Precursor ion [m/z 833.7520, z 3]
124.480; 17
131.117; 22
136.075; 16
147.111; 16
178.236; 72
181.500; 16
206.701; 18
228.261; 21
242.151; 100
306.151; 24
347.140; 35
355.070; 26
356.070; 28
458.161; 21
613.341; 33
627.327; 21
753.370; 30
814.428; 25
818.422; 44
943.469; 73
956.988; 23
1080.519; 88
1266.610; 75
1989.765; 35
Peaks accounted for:
613.34,y(6)
814.43,y(8) +SN
943.47,y(9) +E
1080.52,y(10) +H
1266.61,y(12) +SV
818.42,y(15)++ +LQQ
242.15,b(2) +IQ
753.37,y(14)-NH3++
347.14,int. QM(ox)A
136.08,Y immonium
Potential peptides:
#1 IQM(ox)AQYLLQQSVHESNPNLGGR | 0.90
Modified residues: oxidation on M3; Monoisotopic mass: 2498.2336 Da; Precursor error: +0.2 ppm; Matched intensity: 59%; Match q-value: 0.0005; Species: Trichoplusia ni

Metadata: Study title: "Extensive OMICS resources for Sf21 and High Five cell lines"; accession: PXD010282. Species listed for the study: Spodoptera frugiperda and Trichoplusia ni. Recorded for this sample: strain: High Five; material: cells; extract: tryptic peptides, high pH reversed-phase prefractionated; method: MaxQuant Andromeda peak list, HCD FTMS. Digest: trypsin. The software merged each recognised isotope cluster into one peak at charge 1.